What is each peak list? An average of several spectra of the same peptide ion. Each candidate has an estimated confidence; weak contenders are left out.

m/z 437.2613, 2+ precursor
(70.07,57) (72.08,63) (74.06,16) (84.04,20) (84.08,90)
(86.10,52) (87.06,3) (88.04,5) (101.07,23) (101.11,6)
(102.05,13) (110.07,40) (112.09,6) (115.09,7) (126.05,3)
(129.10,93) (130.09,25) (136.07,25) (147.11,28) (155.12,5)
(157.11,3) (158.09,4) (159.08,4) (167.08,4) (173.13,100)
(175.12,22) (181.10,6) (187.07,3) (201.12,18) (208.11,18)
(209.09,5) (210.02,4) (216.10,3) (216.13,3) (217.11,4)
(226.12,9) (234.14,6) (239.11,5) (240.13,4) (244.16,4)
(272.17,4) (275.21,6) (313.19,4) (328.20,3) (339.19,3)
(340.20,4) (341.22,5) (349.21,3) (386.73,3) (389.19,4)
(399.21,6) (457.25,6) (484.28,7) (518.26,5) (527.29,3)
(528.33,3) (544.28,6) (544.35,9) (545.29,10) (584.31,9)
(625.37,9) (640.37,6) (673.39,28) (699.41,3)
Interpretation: TVEQIRK
Probability correct: 50%
Could also be: TVEQLRK (50%)
What each peak is under the best match: 147.11 (y1), 544.35 (y4), 673.39 (y5), 386.73 (y6^2), 201.12 (b2), 129.10 (y1-H2O), 130.09 (y1-NH3), 328.20 (y5-H2O^2), 74.06 (a1), 173.13 (a2), 527.29 (EQIR internal), 72.08 (imm. V), 84.04 (imm. E-H2O), 84.08 (imm. K-NH3), 86.10 (imm. L/I), 101.07 (imm. Q), 101.11 (imm. K), 102.05 (imm. E), 112.09 (imm. R-NH3)

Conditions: Material from Mus musculus was analysed. Frag. method: HCD.